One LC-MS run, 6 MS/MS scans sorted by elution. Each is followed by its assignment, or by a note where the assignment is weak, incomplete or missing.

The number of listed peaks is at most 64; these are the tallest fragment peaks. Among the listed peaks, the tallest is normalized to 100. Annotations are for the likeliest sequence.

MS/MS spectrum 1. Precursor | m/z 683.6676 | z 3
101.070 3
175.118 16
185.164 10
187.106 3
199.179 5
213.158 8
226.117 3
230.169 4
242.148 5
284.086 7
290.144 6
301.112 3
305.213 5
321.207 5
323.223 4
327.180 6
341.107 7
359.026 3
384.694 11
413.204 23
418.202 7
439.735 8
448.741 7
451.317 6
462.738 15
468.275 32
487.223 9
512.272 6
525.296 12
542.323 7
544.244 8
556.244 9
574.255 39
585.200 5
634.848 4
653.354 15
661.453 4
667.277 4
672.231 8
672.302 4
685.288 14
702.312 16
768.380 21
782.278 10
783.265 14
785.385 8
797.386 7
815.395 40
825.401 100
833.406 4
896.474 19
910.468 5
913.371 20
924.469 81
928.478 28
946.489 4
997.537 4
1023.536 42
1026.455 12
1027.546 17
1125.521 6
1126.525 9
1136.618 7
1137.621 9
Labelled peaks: 175.118 is y1, 290.144 is y2, 418.202 is y3, 585.200 is y4, 672.231 is y5, 913.371 is y7, 1026.455 is y8, 1125.521 is y9, 468.275 is b1, 525.296 is b2, 653.354 is b3, 768.380 is b4, 825.401 is b5, 924.469 is b6, 1023.536 is b7, 1136.618 is b8, 487.223 is y4-H3PO4, 574.255 is y5-H3PO4, 702.312 is y6-H3PO4, 782.278 is y6-H2O, 783.265 is y6-NH3, 815.395 is y7-H3PO4, 928.478 is y8-H3PO4, 1027.546 is y9-H3PO4, 896.474 is a6, 185.164 is int. VI-CO, 213.158 is int. VI, 242.148 is int. LQ, 301.112 is int. GQD, 101.070 is imm(Q), 305.213 is whole tag, 1126.525 is y9 isotope, 1137.621 is b8 isotope
Hits: {"(tmtpro)-YGQDGVVILQSS(ph)QDR": 0.98}
Elemental formula: C78[13C]7H139N22[15N]2O32P
Precursor error: -4.4 ppm
Cleavages seen: 13 of 14
Precursor neutral mass: 2047.981 Da

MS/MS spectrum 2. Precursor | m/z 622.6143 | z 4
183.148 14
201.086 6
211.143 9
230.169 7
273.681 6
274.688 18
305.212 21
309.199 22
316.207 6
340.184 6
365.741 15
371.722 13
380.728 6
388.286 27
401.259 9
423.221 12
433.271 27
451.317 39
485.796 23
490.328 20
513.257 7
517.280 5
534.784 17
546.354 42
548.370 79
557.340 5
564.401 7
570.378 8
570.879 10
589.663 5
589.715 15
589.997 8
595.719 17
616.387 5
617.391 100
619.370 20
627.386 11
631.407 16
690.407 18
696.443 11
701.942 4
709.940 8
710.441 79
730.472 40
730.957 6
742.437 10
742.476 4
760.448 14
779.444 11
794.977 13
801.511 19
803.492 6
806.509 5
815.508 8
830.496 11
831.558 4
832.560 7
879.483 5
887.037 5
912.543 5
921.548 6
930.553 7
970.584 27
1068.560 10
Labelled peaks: 451.317 is y1, 548.370 is y2, 274.688 is y2^2+, 1068.560 is y6, 534.784 is y6^2+, 779.444 is y8^2+, 879.483 is y10^2+, 433.271 is b1, 546.354 is b2, 617.391 is b3, 730.472 is b4, 801.511 is b5, 930.553 is b6, 710.441 is b8^2+, 815.508 is b10^2+, 631.407 is y3-H3PO4, 316.207 is y3-H3PO4^2+, 760.448 is y4-H3PO4, 380.728 is y4-H3PO4^2+, 970.584 is y6-H3PO4, 485.796 is y6-H3PO4^2+, 701.942 is y7-H3PO4^2+, 794.977 is y9-H3PO4^2+, 830.496 is y10-H3PO4^2+, 887.037 is y11-H3PO4^2+, 912.543 is b6-H2O, 806.509 is b10-H2O^2+, 921.548 is b12-H3PO4^2+, 183.148 is int. PI-CO, 201.086 is int. AE, 211.143 is int. PI, 340.184 is int. PIE, 490.328 is int. GK(tmtpro), 619.370 is int. EGK(tmtpro), 690.407 is int. AEGK(tmtpro), 305.212 is whole tag
Hits: {"(tmtpro)-QLALAEGK(tmtpro)PIET(ph)PK(tmtpro)": 0.99}
Elemental formula: C91[13C]21H191N20[15N]6O33P
Precursor error: -2.0 ppm
Cleavages seen: 10 of 13
Precursor neutral mass: 2486.428 Da

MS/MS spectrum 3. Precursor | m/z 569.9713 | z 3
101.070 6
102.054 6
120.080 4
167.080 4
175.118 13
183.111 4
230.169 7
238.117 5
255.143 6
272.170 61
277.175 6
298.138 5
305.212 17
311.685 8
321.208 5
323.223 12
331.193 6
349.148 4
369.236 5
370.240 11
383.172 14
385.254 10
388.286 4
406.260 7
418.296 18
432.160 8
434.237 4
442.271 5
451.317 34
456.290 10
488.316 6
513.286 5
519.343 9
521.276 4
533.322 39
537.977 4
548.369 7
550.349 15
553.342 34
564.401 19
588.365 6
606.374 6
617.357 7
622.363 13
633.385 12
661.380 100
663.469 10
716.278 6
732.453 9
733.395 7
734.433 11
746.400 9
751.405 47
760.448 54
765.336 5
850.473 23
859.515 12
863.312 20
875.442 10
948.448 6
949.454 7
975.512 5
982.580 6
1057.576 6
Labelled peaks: 175.118 is y1, 272.170 is y2, 385.254 is y3, 456.290 is y4, 553.342 is y5, 277.175 is y5^2+, 948.448 is y8, 418.296 is b1, 533.322 is b2, 661.380 is b3, 760.448 is b4, 859.515 is b5, 255.143 is y2-NH3, 622.363 is y6-H3PO4, 311.685 is y6-H3PO4^2+, 751.405 is y7-H3PO4, 850.473 is y8-H3PO4, 1057.576 is b7-H3PO4, 633.385 is a3, 732.453 is a4, 101.070 is imm(Q), 102.054 is imm(E), 305.212 is whole tag
Hits: {"(tmtpro)-LDQVVES(ph)PAIPR": 0.99}
Elemental formula: C66[13C]7H124N17[15N]2O25P
Precursor error: -0.5 ppm
Cleavages seen: 10 of 11
Precursor neutral mass: 1706.892 Da

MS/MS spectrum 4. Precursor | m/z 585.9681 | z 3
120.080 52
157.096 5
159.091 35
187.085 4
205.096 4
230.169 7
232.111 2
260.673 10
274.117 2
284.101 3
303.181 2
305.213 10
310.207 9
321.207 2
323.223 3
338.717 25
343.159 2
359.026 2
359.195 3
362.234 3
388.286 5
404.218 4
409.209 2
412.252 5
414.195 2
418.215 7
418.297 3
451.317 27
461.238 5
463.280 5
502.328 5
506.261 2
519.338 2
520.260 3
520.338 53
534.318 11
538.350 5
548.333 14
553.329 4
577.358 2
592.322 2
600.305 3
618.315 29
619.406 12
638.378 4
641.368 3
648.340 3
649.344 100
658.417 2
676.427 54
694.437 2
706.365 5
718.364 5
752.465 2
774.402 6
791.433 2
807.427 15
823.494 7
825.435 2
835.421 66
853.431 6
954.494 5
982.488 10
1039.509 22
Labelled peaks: 451.317 is y1, 618.315 is y2, 359.195 is y3^2+, 774.402 is y4, 461.238 is y5^2+, 362.234 is b1, 463.280 is b2, 534.318 is b3, 649.344 is b4, 835.421 is b5, 982.488 is b6, 1039.509 is b7, 520.338 is y2-H3PO4, 600.305 is y2-H2O, 260.673 is y2-H3PO4^2+, 619.406 is y3-H3PO4, 310.207 is y3-H3PO4^2+, 676.427 is y4-H3PO4, 338.717 is y4-H3PO4^2+, 823.494 is y5-H3PO4, 412.252 is y5-H3PO4^2+, 807.427 is a5, 954.494 is a6, 157.096 is int. GV, 205.096 is int. FG, 120.080 is imm(F), 159.091 is imm(W), 305.213 is whole tag
Hits: {"(tmtpro)-GTADWFGVS(ph)K(tmtpro)": 0.99}
Elemental formula: C65[13C]14H121N14[15N]4O24P
Precursor error: -3.7 ppm
Cleavages seen: 9 of 9
Precursor neutral mass: 1754.882 Da

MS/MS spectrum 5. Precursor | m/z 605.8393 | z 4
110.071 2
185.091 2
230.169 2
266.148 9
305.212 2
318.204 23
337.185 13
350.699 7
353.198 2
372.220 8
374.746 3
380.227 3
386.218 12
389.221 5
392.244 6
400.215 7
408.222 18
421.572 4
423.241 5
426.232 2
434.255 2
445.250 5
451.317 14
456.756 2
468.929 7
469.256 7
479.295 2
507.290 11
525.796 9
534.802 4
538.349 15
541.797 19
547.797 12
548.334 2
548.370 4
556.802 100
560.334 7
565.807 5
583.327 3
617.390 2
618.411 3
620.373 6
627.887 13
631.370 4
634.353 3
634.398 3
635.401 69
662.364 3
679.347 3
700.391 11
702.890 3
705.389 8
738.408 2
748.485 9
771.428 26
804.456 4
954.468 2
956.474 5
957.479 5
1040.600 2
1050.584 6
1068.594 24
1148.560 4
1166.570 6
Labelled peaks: 451.317 is y1, 538.349 is y2, 635.401 is y3, 318.204 is y3^2+, 748.485 is y4, 374.746 is y4^2+, 627.887 is y10^2+, 392.244 is b1, 560.334 is b3, 631.370 is b4, 1166.570 is b9, 617.390 is y3-H2O, 700.391 is b5-H3PO4, 771.428 is b6-H3PO4, 1068.594 is b9-H3PO4, 1148.560 is b9-H2O, 185.091 is int. PS, 266.148 is int. PPA, 337.185 is int. PPAA, 408.222 is int. PPAAA, 507.290 is int. PPAAAV, 305.212 is whole tag
Hits: {"(tmtpro)-SPAAS(ph)APSLPPAAAVLPSK(tmtpro)": 0.99}
Elemental formula: C94[13C]14H181N22[15N]4O33P
Precursor error: -3.8 ppm
Cleavages seen: 8 of 18
Precursor neutral mass: 2419.328 Da

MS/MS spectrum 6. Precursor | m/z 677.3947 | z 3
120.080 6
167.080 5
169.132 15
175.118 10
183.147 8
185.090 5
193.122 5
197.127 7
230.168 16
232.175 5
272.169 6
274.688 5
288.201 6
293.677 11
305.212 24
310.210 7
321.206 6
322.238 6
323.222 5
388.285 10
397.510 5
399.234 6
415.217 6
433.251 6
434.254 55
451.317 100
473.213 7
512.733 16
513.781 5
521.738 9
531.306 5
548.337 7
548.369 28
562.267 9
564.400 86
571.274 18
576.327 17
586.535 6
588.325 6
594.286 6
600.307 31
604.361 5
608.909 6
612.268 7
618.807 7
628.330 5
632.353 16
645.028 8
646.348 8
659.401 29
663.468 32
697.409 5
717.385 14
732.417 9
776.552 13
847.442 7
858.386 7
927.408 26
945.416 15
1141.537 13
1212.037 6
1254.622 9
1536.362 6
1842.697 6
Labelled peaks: 451.317 is y1, 564.400 is y2, 663.468 is y3, 776.552 is y4, 858.386 is b5, 945.416 is b6, 1141.537 is b8, 1254.622 is b9, 612.268 is b3-H2O, 847.442 is b6-H3PO4, 927.408 is b6-H2O, 310.210 is int. PVL, 305.212 is whole tag
Hits: {"(tmtpro)-S(ph)ASLDSPVLLVIK(tmtpro)": 0.65, "(tmtpro)-SAS(ph)LDSPVLLVIK(tmtpro)": 0.30}
The peaks do not settle the modification site.
Precursor neutral mass: 2029.162 Da

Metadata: Phosphoproteomics runs (pSer/pThr/pTyr) of TMT-labelled multiplexed samples, acquired in several TMT batches, each fractionated before LC-MS. Recorded for this sample: fraction: 6. Digestion: trypsin. Peptides were fragmented with HCD.